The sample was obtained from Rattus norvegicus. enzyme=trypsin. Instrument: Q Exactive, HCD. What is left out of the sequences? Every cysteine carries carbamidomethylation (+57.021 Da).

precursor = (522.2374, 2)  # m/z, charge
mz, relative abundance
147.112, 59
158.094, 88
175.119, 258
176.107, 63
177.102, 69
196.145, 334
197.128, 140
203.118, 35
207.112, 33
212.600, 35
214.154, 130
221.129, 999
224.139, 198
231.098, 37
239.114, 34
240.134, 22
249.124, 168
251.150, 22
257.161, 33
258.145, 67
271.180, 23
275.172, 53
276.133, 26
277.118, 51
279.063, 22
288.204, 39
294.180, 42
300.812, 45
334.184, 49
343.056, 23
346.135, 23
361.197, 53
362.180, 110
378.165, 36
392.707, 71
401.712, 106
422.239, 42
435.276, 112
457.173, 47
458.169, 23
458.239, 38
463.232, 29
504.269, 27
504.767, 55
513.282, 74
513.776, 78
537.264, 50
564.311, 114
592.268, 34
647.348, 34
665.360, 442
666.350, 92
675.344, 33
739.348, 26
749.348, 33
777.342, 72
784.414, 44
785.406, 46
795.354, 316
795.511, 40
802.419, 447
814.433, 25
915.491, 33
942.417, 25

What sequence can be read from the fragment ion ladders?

The precursor sits at m/z 522.2374 with charge 2+, so the neutral mass is 1042.460 Da.

y series, read from the C-terminus, beginning at water plus a proton (19.018):
y1 147.112: +128.094 = K
y2 275.172: +128.060 = Q
y3 422.239: +147.067 = F
y4 537.264: +115.025 = possibly D
y6 795.354: +258.090 = possibly E + E
y7 942.417: +147.063 = F
Gap between the last y ion and the whole peptide (MH+): 101.05 = T

b ions, from the N-terminus, starting at a proton (1.007):
b2 249.124: +248.117 = a gap that could be F + T
b3 378.165: +129.041 = E

Across the two ladders, b 378.165 to the complement of y 537.264: 129.05 = E

From these steps alone: TFEE<115.025>FQK.

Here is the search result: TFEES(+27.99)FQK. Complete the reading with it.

S(+27.99) accounts for the 115.025 gap (calc. 115.027).
Calculated mass 1042.461 Da; observed 1042.460 Da.

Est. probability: 0.90
Fragment ions: y1 at 147.112; a2 at 221.129; b2 at 249.124; y2-H2O at 257.161; y2-NH3 at 258.145; y2 at 275.172; b3 at 378.165; y3 at 422.239; y4 at 537.264; y6-H2O at 777.342; y6 at 795.354; y7 at 942.417